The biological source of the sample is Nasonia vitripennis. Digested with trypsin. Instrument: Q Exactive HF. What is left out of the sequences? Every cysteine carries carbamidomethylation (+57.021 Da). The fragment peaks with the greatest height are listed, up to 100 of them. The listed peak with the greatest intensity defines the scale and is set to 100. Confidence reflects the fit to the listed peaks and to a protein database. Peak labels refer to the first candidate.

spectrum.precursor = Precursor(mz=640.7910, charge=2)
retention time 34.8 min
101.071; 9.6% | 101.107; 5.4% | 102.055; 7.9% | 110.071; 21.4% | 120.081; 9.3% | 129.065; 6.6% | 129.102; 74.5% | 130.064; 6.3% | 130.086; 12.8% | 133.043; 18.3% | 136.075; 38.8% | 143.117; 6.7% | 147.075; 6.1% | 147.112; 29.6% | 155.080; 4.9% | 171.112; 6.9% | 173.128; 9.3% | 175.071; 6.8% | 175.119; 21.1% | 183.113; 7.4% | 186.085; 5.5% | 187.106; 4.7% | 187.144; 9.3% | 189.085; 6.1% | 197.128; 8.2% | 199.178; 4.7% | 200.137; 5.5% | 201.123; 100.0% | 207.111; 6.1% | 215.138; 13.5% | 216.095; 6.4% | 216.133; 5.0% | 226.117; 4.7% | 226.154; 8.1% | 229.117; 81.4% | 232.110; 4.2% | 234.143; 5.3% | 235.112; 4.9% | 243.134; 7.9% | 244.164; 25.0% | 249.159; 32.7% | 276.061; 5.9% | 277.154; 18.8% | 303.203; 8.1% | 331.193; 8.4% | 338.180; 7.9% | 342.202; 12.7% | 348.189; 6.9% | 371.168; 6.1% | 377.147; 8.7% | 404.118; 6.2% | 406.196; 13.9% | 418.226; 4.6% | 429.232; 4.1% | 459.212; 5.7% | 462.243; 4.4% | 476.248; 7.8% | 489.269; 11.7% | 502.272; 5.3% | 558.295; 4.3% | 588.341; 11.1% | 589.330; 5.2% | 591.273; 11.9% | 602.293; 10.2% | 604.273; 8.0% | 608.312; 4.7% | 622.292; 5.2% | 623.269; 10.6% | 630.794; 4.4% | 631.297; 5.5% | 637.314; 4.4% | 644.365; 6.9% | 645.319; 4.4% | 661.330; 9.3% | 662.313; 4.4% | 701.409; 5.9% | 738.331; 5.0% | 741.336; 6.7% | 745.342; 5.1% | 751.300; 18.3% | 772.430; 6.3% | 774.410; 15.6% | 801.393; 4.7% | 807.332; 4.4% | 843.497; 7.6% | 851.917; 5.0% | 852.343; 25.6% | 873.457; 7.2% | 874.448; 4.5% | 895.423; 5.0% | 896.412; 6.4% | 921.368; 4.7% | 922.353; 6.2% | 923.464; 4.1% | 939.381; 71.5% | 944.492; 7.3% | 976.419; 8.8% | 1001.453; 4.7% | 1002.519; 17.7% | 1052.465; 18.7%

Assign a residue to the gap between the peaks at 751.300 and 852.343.
Measured gap 101.043 versus residue mass 101.048: a match to threonine (T).

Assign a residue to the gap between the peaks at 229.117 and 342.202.
The gap equals 113.085 and corresponds to leucine or isoleucine (L/I), which has a residue mass of 113.084.

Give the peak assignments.
147.112 y1, 234.143 y2, 348.189 y3, 476.248 y4, 591.273 y5, 751.300 y6, 852.343 y7, 939.381 y8, 1052.465 y9, 229.117 b2, 342.202 b3, 429.232 b4, 129.102 y1-H2O, 130.086 y1-NH3, 216.133 y2-H2O, 459.212 y4-NH3, 921.368 y8-H2O, 922.353 y8-NH3, 201.123 a2, 101.071 Imm-Q, 101.107 Imm-K, 133.043 Imm-C(cam)

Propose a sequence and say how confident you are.
DLLSTCDQNSK
Confidence: firm

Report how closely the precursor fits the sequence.
The error is -3.1 ppm relative to the theoretical m/z of 640.7930.

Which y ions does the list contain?
y1, y2, y3, y4, y5, y6, y7, y8 and y9.

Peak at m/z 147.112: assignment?
At m/z 147.112 the ion is y1, which denotes the last residue (K), charge 1+.